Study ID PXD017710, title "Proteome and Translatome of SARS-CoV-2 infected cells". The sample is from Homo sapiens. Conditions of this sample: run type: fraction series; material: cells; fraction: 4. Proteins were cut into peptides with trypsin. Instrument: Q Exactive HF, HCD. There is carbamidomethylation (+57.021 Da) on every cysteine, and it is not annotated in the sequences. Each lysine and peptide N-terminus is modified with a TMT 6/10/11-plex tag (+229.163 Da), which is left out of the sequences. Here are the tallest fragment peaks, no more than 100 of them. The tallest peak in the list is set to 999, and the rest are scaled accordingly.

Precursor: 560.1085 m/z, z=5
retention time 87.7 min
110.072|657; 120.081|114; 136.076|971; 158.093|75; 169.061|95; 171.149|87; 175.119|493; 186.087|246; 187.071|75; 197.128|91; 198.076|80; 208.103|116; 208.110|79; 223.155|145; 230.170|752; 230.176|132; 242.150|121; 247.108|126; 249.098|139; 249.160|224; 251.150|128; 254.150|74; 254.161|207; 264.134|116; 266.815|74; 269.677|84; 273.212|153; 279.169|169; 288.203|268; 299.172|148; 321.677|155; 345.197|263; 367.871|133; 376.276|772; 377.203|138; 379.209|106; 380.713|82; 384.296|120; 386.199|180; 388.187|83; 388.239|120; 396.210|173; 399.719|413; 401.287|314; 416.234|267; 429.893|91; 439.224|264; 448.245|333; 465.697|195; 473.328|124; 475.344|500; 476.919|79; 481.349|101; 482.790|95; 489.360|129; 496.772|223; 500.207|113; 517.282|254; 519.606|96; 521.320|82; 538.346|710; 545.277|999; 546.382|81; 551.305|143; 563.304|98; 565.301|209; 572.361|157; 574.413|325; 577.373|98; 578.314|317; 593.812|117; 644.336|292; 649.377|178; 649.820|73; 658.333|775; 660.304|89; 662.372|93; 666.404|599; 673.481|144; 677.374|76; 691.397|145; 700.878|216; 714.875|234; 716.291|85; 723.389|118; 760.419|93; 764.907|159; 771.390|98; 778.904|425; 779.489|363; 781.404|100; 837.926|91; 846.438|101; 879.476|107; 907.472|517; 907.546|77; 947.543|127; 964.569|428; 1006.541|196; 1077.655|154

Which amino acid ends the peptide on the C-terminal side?
Arginine (R)

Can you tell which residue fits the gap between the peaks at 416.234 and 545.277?
Taking the difference yields 129.043, in agreement with glutamate (E), residue mass 129.043.

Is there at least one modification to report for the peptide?
Modifications to report: none.

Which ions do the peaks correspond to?
175.119,y1
288.203,y2
401.287,y3
538.346,y4
269.677,y4^2+
666.404,y5
779.489,y6
907.546,y7
964.569,y8
482.790,y8^2+
1077.655,y9
345.197,b1
416.234,b2
545.277,b3
399.719,b5^2+
448.245,b6^2+
496.772,b7^2+
565.301,b8^2+
377.203,b8^3+
593.812,b9^2+
396.210,b9^3+
658.333,b10^2+
439.224,b10^3+
714.875,b11^2+
476.919,b11^3+
778.904,b12^2+
519.606,b12^3+
158.093,y1-NH3
521.320,y4-NH3
649.377,y5-NH3
947.543,y8-NH3
781.404,b5-NH3
649.820,b10-NH3^2+
388.239,a2
517.282,a3
169.061,internal GE-H2O
186.087,internal GQ
187.071,internal GE
223.155,internal HI-CO
242.150,internal LQ
251.150,internal HI
254.161,internal PR
299.172,internal LGQ
379.209,internal IQH
110.072,immonium H
136.076,immonium Y
230.170,intact tag

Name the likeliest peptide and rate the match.
DAEPRPPHGELQYLGQIQHILR [very strong, 99%]

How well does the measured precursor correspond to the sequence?
The error is +1.0 ppm, given a calculated m/z of 560.1080.

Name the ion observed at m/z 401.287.
The m/z 401.287 peak is y3, meaning the last 3 residues (ILR), charge 1+.

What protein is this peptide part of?
Thymidylate synthase (TYMS, P04818), residues 21 to 42.